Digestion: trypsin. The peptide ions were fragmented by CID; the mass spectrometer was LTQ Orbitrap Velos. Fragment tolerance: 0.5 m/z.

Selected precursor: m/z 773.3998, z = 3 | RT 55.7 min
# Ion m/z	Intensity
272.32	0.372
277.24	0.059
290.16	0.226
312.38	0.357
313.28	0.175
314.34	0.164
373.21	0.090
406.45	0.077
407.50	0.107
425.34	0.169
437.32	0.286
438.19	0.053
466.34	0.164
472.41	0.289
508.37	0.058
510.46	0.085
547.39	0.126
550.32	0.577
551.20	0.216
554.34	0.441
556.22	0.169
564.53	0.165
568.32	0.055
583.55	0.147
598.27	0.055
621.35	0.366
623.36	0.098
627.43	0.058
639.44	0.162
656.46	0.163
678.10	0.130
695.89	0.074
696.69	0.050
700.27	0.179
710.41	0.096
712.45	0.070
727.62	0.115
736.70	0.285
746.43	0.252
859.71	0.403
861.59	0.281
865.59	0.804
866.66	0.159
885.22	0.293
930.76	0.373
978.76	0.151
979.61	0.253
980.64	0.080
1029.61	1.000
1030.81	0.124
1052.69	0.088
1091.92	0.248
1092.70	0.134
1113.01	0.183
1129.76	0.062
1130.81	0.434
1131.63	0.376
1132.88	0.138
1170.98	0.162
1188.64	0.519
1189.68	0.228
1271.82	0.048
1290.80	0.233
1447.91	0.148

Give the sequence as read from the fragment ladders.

The uncharged mass of the precursor at m/z 773.3998 (3+) is 2317.178 Da.

y series (read from the C-terminus; start 19.018, water plus a proton):
y2 290.16: +271.14 = a gap consistent with D + R
y3 437.32: +147.16 = maybe F, or M(+15.99)
y4 550.32: +113.00 = L/I
y5 621.35: +71.03 = A
y6 736.70: +115.35 = D
y7 865.59: +128.89 = E
y8 978.76: +113.17 = L/I
y9 1091.92: +113.16 = L/I
y10 1188.64: +96.72 = P
From the final y ion to the full peptide (MH+): 1129.54 = residues not identified by this step

From a start of one proton (1.007), the b ions read from the N-terminal end:
b2 583.55: +582.54 = a gap consistent with D + Y, or F + M, or M + M(+15.99), after taking off the terminal +304.21
b4 859.71: +276.16 = a gap consistent with E + F, or E + M(+15.99), or L/I + Y
b5 930.76: +71.05 = A
b6 1029.61: +98.85 = V
b7 1130.81: +101.20 = T

That gives [gap 582.54][gap 276.16]AVTPLLEDAL[gap 147.16][gap 271.14]; these steps do not settle the rest. L is written for L/I.

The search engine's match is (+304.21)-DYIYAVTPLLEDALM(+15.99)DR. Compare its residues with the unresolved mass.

- (+304.21)-DY: calculated 582.296, observed 582.54
- IY: calculated 276.147, observed 276.16
- M(+15.99): calculated 147.035, observed 147.16
- DR: calculated 271.128, observed 271.14
Whole peptide: calculated 2317.182 Da, measured 2317.178.

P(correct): 0.99
Annotated peaks: 272.32 -> y2-18, 290.16 -> y2, 437.32 -> y3, 438.19 -> y3 13C, 550.32 -> y4, 551.20 -> y4 13C, 583.55 -> b2, 621.35 -> y5, 727.62 -> b10^2, 736.70 -> y6, 859.71 -> b4, 865.59 -> y7, 866.66 -> y7 13C, 885.22 -> b13^2, 930.76 -> b5, 978.76 -> y8, 1029.61 -> b6, 1030.81 -> b6 13C, 1091.92 -> y9, 1130.81 -> b7, 1131.63 -> b7 13C, 1188.64 -> y10, 1189.68 -> y10 13C, 1271.82 -> y11-18